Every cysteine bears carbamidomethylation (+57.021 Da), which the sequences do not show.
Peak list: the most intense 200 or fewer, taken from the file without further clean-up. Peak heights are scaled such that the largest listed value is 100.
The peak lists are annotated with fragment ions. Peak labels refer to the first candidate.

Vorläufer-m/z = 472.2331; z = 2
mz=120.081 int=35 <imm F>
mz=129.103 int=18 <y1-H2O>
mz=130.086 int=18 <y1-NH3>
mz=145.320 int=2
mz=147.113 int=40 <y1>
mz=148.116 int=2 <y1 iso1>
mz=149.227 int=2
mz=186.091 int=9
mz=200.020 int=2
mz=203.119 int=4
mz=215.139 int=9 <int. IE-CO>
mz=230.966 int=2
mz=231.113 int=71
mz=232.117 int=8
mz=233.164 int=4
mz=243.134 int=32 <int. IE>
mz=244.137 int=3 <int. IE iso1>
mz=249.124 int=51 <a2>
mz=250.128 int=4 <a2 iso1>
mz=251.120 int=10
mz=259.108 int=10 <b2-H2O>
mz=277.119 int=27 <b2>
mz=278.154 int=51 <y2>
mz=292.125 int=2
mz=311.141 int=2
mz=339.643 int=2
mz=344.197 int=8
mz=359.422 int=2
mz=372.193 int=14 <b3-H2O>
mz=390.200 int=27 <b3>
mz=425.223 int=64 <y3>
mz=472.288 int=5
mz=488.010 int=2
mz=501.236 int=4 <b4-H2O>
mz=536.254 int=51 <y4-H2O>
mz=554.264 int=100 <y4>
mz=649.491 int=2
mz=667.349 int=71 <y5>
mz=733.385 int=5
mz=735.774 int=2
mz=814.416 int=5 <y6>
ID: EFIEFMK
Certainty: 0.99
Modified residues: none
Error: -0.5 ppm
Bond coverage: 6 of 6
Protein: NPC intracellular cholesterol transporter 1 isoform X1 (LOC113497190, A0A7E5VWB4)
Protein positions: 615-621
Observed mass: 942.452 Da
Order not fixed by the main ion series: none

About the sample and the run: The study's record names Spodoptera frugiperda and Trichoplusia ni. Sample details: strain: High Five; material: cells; extract: tryptic peptides, high pH reversed-phase prefractionated; method: MaxQuant Andromeda peak list, HCD FTMS. Enzyme used for proteolysis: trypsin. The peak lists were processed by MaxQuant, which moves fragments of known charge to their 1+ m/z.